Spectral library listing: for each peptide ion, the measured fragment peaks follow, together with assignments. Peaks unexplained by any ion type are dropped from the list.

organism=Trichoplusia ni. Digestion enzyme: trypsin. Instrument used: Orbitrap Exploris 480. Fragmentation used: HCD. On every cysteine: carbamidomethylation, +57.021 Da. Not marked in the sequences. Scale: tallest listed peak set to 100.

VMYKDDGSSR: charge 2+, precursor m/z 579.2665
927.423 <100> (y8)
203.123 <88> (a2)
636.262 <66> (y6)
764.357 <63> (y7)
406.208 <41> (y4)
521.235 <37> (y5)
382.684 <34> (y7^2)
136.077 <28> (Imm-Y)
464.216 <24> (y8^2)
529.735 <23> (y9^2)
231.118 <23> (b2)
Reliability: 99%